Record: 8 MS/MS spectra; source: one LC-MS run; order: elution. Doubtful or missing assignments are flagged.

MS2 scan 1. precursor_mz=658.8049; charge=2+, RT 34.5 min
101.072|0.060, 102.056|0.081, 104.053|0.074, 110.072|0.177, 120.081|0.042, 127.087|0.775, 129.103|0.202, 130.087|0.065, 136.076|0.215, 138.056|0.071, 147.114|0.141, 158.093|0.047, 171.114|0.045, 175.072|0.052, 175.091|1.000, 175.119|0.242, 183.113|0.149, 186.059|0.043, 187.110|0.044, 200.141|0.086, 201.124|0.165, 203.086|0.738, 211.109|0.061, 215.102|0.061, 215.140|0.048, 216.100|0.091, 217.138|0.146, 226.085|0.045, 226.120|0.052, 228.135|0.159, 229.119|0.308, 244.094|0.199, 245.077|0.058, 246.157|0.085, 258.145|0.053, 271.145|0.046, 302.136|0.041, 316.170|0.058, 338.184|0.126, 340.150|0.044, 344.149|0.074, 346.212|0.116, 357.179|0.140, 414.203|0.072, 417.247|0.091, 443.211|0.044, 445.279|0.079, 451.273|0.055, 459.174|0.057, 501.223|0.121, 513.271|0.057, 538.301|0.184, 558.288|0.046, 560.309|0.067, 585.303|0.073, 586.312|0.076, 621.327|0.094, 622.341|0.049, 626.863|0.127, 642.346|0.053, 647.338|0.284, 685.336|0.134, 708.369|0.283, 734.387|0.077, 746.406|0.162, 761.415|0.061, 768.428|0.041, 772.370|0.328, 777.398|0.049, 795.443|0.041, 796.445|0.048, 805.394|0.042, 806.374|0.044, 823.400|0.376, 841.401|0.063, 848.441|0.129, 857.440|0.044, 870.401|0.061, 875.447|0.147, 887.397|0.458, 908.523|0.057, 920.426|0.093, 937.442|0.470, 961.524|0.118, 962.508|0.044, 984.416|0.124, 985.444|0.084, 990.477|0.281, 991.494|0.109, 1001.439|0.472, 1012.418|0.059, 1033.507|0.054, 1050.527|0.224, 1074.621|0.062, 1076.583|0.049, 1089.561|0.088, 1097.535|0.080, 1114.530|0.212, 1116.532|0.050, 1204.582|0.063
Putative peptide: AMLNN(+0.98)SM(+15.99)SLYR - high
Matched intensity: 44%; Measured neutral mass: 1315.595 Da
Peak identities: 104.053 immonium M, 136.076 immonium Y, 158.093 y1-NH3, 175.091 a2, 175.119 y1, 203.086 b2, 316.170 b3, 338.184 y2, 451.273 y3, 501.223 y8++, 538.301 y4, 685.336 y5, 708.369 y6-CH4SO, 772.370 y6, 823.400 y7-CH4SO, 887.397 y7, 937.442 y8-CH4SO, 984.416 y8-NH3, 1001.439 y8, 1050.527 y9-CH4SO, 1114.530 y9

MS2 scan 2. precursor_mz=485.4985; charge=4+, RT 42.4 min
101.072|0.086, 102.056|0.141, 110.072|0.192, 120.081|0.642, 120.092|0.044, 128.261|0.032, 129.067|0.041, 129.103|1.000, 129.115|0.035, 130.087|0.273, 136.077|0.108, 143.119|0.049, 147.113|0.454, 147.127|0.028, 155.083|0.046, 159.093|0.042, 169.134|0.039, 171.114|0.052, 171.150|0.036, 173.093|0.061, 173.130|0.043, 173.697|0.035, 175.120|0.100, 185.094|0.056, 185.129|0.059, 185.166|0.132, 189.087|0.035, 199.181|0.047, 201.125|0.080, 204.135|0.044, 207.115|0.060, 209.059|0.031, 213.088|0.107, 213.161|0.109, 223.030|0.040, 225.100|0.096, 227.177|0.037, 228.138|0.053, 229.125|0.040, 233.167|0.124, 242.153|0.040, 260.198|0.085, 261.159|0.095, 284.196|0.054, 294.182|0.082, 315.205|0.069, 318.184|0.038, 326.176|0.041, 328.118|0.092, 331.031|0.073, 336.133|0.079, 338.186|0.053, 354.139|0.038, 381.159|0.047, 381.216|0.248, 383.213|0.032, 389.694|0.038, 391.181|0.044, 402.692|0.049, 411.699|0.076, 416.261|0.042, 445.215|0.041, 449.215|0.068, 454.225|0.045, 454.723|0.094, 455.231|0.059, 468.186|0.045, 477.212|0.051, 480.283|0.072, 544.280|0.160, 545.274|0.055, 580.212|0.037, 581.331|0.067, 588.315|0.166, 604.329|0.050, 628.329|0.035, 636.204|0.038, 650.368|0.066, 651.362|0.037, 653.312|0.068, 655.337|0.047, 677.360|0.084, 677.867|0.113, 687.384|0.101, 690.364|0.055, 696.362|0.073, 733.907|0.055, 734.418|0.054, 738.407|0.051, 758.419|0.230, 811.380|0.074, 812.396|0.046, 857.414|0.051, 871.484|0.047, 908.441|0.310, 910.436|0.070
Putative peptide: M(+15.99)TSHLFGLKPN(+0.98)DTVSFK - high
Matched intensity: 45%; Measured neutral mass: 1937.965 Da
Peak identities: 110.072 immonium H, 120.081 immonium F, 129.103 y1-H2O, 130.087 y1-NH3, 147.113 y1, 185.094 b2-CH4SO, 294.182 y2, 318.184 LFG internal, 338.186 SHL internal, 381.216 y3, 454.723 y8++, 480.283 y4, 581.331 y5, 677.360 y12++, 677.867 y12++ isotope, 696.362 y6, 733.907 y13++, 811.380 y7, 908.441 y8

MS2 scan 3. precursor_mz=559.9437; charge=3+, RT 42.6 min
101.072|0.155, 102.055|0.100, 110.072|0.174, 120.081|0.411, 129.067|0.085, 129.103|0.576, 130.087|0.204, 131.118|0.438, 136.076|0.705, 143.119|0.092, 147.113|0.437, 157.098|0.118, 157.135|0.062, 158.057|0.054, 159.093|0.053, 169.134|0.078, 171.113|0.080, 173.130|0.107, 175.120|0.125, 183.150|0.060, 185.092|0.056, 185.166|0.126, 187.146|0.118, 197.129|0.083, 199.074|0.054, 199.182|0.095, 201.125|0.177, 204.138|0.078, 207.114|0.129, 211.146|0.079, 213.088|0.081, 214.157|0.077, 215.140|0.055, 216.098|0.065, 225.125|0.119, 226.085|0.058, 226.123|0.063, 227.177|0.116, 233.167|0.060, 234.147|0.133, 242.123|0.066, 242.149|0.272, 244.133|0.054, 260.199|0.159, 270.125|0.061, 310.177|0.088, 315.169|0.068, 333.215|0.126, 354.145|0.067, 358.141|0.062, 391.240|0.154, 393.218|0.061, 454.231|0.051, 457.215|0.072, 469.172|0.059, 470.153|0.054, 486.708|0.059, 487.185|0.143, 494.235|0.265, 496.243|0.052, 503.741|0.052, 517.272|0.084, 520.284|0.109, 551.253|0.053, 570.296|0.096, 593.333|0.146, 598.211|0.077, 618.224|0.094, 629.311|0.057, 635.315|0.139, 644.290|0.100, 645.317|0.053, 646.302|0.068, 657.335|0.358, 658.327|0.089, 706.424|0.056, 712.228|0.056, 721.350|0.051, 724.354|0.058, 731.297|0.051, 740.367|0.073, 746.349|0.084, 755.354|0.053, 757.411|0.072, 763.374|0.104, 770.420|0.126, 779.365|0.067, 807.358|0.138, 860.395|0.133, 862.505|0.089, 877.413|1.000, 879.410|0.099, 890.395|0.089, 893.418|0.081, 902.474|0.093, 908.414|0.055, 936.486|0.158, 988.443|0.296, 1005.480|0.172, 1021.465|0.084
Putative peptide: KDIDN(+0.98)GYTLSLM(+15.99)YK - fairly high
Matched intensity: 28%; Measured neutral mass: 1676.809 Da
Peak identities: 129.103 y1-H2O, 130.087 y1-NH3, 136.076 immonium Y, 147.113 y1, 226.123 b2-H2O, 244.133 b2, 310.177 y2, 393.218 y3-CH4SO, 454.231 b4-H2O, 457.215 y3, 570.296 y4, 593.333 y5-CH4SO, 644.290 b6, 657.335 y5, 706.424 y6-CH4SO, 770.420 y6, 779.365 a7, 807.358 b7, 890.395 b8-H2O, 908.414 b8, 1021.465 b9

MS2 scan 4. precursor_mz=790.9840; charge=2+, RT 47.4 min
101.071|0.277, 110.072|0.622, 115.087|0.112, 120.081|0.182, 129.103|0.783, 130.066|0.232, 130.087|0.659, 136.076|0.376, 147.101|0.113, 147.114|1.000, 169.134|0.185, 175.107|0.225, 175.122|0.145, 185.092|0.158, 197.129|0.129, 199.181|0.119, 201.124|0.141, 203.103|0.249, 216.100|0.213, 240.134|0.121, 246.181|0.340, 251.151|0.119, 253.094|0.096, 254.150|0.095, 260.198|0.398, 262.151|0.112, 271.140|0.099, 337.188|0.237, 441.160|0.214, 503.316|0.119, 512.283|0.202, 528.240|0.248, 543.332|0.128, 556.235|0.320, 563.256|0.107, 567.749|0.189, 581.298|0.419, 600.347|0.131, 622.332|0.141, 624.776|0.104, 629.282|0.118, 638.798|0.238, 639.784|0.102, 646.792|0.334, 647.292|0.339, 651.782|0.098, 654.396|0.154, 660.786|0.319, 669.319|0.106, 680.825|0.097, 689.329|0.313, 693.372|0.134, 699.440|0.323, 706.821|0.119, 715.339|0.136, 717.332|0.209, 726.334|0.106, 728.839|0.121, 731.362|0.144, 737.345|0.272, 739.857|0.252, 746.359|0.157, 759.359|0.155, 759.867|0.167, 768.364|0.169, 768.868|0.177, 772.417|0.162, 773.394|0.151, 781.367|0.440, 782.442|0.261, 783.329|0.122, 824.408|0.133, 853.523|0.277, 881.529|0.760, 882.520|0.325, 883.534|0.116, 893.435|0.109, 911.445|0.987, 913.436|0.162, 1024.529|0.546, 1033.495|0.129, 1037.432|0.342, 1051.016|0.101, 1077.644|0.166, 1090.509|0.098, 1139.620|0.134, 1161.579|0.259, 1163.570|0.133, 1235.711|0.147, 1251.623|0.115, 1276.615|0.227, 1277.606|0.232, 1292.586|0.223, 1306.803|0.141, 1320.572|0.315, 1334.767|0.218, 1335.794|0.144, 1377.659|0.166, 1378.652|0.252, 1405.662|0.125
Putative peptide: GRDVLIQVPVGTVVK at M+1 - high
Matched intensity: 24%; Measured neutral mass: 1579.953 Da (M+1 peak)
Peak identities: 101.071 immonium Q, 129.103 y1-H2O, 130.087 y1-NH3, 147.114 y1, 246.181 y2, 503.316 y5, 654.396 b6, 699.440 y7, 782.442 b7, 853.523 a8, 881.529 b8, 1077.644 b10, 1235.711 b12, 1334.767 b13

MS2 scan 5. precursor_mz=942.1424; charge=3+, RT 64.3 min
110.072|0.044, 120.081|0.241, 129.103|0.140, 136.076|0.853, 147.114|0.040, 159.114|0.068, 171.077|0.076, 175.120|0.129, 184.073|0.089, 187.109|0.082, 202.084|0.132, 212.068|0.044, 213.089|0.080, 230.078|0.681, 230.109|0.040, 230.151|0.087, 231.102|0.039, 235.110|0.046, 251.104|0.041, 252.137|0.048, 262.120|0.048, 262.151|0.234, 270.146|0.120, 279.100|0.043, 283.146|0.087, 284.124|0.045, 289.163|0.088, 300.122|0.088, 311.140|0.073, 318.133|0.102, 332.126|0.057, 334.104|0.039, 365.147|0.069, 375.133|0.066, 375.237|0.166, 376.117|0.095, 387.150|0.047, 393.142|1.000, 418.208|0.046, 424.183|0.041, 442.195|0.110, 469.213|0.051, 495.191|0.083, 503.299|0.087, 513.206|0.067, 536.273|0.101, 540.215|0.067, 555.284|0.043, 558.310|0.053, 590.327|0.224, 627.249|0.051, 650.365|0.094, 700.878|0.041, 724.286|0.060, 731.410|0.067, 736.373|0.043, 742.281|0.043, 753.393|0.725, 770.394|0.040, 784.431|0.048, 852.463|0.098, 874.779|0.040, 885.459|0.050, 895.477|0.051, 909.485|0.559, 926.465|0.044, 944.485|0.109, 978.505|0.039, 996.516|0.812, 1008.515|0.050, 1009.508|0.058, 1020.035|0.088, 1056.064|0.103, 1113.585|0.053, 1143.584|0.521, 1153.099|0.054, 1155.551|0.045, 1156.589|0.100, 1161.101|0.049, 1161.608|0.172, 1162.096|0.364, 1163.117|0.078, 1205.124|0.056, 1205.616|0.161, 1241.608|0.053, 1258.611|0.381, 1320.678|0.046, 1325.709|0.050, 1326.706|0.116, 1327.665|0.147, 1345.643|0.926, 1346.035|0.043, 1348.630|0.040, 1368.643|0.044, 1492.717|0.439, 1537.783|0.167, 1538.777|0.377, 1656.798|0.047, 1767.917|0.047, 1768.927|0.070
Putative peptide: VSTESPDASAITKPDGIFNYSLLENR - medium
Measured neutral mass: 2823.405 Da
Peak identities: 120.081 immonium F, 136.076 immonium Y, 159.114 a2, 175.120 y1, 187.109 b2, 270.146 b3-H2O, 289.163 y2, 418.208 y3, 731.410 y6, 1008.515 y8, 1161.101 y21++, 1325.709 y11, 1537.783 y13

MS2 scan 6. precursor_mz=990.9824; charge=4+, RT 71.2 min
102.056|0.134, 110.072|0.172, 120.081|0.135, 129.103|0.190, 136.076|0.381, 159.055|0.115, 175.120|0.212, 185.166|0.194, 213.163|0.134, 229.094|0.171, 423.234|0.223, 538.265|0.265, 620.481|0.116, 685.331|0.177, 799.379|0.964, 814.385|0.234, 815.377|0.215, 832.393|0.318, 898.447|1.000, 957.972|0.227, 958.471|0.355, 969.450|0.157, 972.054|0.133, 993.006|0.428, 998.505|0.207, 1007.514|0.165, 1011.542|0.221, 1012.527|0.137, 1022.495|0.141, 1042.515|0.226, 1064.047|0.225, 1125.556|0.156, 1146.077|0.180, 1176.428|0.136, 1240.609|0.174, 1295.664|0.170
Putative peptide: ESMENKLPLSLADKEN(+0.98)NVIYSSEENNLVNFDTFR - very low; or ESMENKLPLSLADKENN(+0.98)VIYSSEENNLVNFDTFR - very low
Localization is not certain.
Measured neutral mass: 3959.900 Da
Peak identities, taking the likeliest candidate: 102.056 a1, 120.081 immonium F, 136.076 immonium Y, 175.120 y1, 185.166 VI-CO internal, 213.163 VI internal, 229.094 NN internal, 423.234 y3, 538.265 y4, 685.331 y5, 799.379 y6, 814.385 b7-H2O, 815.377 b7-NH3, 832.393 b7, 898.447 y7, 957.972 b17++, 958.471 b17++ isotope, 998.505 b18-H2O++, 1007.514 b18++, 1011.542 y8, 1042.515 b9, 1064.047 b19++, 1125.556 y9, 1295.664 b12-H2O

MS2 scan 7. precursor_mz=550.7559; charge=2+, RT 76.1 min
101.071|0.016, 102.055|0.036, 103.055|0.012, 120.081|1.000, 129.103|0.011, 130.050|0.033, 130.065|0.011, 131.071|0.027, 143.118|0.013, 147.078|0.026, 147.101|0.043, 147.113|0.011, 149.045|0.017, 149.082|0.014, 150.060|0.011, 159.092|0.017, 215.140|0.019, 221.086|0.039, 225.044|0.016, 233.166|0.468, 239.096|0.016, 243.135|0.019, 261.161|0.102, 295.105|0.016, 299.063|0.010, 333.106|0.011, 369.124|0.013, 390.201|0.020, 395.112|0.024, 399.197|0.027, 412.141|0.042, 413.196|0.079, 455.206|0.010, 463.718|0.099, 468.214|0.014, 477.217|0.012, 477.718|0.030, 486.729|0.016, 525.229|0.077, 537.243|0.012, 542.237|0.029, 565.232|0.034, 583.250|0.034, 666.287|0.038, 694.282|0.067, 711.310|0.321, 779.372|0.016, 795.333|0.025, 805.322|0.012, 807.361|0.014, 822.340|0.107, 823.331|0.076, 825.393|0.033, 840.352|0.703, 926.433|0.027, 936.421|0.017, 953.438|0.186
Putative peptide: FLEWLNEQ with a sodium ion in place of a proton (+21.982 Da) (unlocalised) - fairly high
Measured neutral mass: 1099.497 Da
Peak identities: 101.071 immonium Q, 102.055 immonium E, 120.081 immonium F, 130.050 y1-NH3, 147.078 y1, 159.092 immonium W, 215.140 LE-CO internal, 233.166 a2, 243.135 LE internal, 261.161 b2, 390.201 b3, 412.141 y3, 525.229 y4, 694.282 y5-NH3, 711.310 y5, 822.340 y6-H2O, 823.331 y6-NH3, 840.352 y6, 936.421 b7-H2O, 953.438 y7

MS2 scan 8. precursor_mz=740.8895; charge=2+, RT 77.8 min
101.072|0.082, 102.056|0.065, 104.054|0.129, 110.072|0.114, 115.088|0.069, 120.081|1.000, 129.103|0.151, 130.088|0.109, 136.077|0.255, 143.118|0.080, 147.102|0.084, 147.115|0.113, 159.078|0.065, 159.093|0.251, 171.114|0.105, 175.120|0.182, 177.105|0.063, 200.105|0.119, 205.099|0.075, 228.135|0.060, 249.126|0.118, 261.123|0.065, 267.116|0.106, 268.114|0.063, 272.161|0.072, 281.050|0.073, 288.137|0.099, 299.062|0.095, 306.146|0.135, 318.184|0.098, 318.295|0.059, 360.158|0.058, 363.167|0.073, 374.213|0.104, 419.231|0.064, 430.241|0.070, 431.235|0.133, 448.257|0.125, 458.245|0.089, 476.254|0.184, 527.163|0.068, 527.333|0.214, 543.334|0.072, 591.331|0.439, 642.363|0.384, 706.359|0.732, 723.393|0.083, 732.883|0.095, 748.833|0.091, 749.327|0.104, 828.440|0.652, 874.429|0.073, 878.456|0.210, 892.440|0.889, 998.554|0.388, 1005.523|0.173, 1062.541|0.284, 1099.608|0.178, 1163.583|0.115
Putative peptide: IGFTGLWN(+0.98)GLM(+15.99)VR - high
Matched intensity: 70%; Measured neutral mass: 1479.764 Da
Peak identities: 104.054 immonium M, 120.081 immonium F, 143.118 a2, 159.078 TG internal, 159.093 immonium W, 171.114 b2, 175.120 y1, 205.099 GF internal, 249.126 FT internal, 272.161 TGL internal, 288.137 GFT-H2O internal, 306.146 GFT internal, 318.184 b3, 363.167 GFTG internal, 419.231 b4, 448.257 a5, 458.245 b5-H2O, 476.254 b5, 527.333 y5-CH4SO, 591.331 y5, 642.363 y6-CH4SO, 706.359 y6, 828.440 y7-CH4SO, 892.440 y7, 998.554 y9-CH4SO, 1005.523 y8, 1062.541 y9, 1163.583 y10

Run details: Species sampled: Saccharomyces cerevisiae. Percoll-gradient purified mitochondria from YPGlyA-grown cells, guanidine lysis, acetone precipitation, tryptic digestion; Evosep One with Orbitrap Exploris 480, DDA positive mode; searches include phosphoadenosine (HKSTY) and phosphorylation variable modifications. Sample conditions: material: mitochondria; genotype: fmp40 deletion; method: Orbitrap Exploris 480, DDA positive mode. Proteins were subjected to digestion with trypsin. Fragmentation used: HCD.